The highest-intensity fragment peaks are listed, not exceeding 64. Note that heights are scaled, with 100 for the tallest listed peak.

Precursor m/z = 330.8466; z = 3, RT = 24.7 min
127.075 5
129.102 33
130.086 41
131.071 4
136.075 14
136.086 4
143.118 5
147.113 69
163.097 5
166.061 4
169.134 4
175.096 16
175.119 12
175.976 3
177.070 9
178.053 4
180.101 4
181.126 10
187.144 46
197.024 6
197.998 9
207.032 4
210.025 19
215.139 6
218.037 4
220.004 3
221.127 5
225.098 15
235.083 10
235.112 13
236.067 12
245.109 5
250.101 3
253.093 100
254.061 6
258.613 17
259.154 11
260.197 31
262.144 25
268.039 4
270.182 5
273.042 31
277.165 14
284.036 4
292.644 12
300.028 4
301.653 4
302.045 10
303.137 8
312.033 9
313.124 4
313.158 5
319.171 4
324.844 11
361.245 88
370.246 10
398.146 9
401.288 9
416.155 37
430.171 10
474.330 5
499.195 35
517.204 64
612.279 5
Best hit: DHYTITLK
How sure: 99%
PTMs: none
Molecular formula: C45H71N11O14
Mass error: -0.2 ppm
Explained intensity: 63%
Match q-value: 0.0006
Precursor neutral mass: 989.518 Da
Assignments: 147.113 = y1 | 260.197 = y2 | 361.245 = y3 | 181.126 = y3^2 | 474.330 = y4 | 253.093 = b2 | 416.155 = b3 | 517.204 = b4 | 129.102 = y1-H2O | 130.086 = y1-NH3 | 235.083 = b2-H2O | 398.146 = b3-H2O | 499.195 = b4-H2O | 250.101 = b4-H2O^2 | 612.279 = b5-H2O | 225.098 = a2 | 324.844 = precursor-H2O^3 | 187.144 = internal TI-CO | 215.139 = internal TI | 136.075 = immonium Y

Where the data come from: In terms of species, the sample is from Dictyostelium discoideum. Sample conditions: strain: AX3; genotype: wild type; treatment: immunoprecipitation with anti-O-Ser-fucose antibody; extract: anti-FOS immunoprecipitate. enzyme=trypsin. Instrument: Q Exactive Plus; fragmentation: HCD.